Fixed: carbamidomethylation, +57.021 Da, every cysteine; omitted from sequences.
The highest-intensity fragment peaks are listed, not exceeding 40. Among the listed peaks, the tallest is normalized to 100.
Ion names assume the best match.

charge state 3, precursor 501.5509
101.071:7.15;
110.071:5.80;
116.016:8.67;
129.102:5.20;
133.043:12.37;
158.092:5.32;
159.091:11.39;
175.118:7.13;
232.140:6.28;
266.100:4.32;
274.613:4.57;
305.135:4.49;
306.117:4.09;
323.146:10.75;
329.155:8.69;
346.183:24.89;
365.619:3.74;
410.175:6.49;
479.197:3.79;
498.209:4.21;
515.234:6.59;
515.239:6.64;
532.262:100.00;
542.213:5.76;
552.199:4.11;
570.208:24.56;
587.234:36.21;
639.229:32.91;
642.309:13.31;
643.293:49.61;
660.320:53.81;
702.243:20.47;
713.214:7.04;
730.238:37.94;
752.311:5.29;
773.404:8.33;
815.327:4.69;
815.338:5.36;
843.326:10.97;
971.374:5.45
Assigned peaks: 175.12 -> y1+ +R, 232.14 -> y2+ +G, 346.18 -> y3+ +N, 532.26 -> y4+ +W, 660.32 -> y5+ +Q, 773.40 -> y6+ +L, 323.15 -> b3+ +NAH, 410.18 -> b4+ +S, 570.21 -> b5+ +C, 730.24 -> b6+ +C, 365.62 -> b6++, 843.33 -> b7+ +L, 971.37 -> b8+ +Q, 329.16 -> y3-NH3+, 515.23 -> y4-NH3+, 643.29 -> y5-NH3+, 305.14 -> b3-H2O+, 306.12 -> b3-NH3+, 552.20 -> b5-H2O+, 713.21 -> b6-NH3+, 158.09 -> a2+, 542.21 -> a5+, 702.24 -> a6+, 815.33 -> a7+, 101.07 -> immonium Q, 110.07 -> immonium H, 133.04 -> immonium C(cam), 159.09 -> immonium W
Suggested sequence: NAHSCCLQWNGR, probability 99%
PTMs: only the fixed ones
Calculated monoisotopic mass: 1501.6303 Da
Backbone bonds with an ion: 9 of 11
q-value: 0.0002

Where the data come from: Sample conditions: material: cells. The protease used was trypsin. Data were collected on Orbitrap Fusion Lumos.